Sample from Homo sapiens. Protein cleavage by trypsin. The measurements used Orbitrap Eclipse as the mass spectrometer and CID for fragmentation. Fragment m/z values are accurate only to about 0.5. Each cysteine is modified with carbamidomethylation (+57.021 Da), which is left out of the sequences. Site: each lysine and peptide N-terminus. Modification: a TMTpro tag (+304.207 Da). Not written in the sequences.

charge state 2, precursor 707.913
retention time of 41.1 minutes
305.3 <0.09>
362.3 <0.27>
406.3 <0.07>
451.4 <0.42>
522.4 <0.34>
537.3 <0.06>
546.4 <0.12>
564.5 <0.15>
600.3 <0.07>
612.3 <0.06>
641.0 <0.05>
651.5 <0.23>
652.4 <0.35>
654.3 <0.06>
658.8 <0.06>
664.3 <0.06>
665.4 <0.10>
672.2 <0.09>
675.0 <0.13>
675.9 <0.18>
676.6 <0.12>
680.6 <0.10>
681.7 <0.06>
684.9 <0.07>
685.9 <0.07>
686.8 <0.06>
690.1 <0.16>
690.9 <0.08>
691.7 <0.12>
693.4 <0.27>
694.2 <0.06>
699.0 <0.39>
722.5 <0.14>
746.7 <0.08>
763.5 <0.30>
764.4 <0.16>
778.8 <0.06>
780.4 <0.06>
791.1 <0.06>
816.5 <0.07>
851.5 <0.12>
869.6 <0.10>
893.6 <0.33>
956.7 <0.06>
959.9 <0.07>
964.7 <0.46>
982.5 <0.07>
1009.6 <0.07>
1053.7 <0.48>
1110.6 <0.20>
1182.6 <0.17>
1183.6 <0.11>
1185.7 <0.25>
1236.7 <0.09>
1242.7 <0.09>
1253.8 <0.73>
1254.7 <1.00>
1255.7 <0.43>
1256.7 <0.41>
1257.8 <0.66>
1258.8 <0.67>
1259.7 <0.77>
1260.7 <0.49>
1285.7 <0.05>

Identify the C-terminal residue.
Lysine, K.

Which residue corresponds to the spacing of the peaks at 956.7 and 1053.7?
The distance between the peaks is 97.0, which fits the residue mass of proline (P), 97.1.

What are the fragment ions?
[(451.4, "y1"), (522.4, "y2"), (651.5, "y3"), (722.5, "y4"), (869.6, "y5"), (956.7, "y6"), (1053.7, "y7"), (362.3, "b1"), (546.4, "b3"), (693.4, "b4"), (893.6, "b6"), (964.7, "b7"), (851.5, "y5-18"), (699.0, "prec-18^2"), (694.2, "b4+i")]

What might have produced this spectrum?
GPSFAEAK
Estimated probability: 99%
Other contenders: nothing close

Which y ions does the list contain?
y1, y2, y3, y4, y5, y6 and y7.

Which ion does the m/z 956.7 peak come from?
The signal at m/z 956.7 corresponds to y6, namely the last 6 residues (SFAEAK), charge 1+.

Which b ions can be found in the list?
b1, b3, b4, b6 and b7.

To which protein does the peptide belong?
Tudor domain-containing protein 3 (TDRD3, Q9H7E2), residues 417 to 424.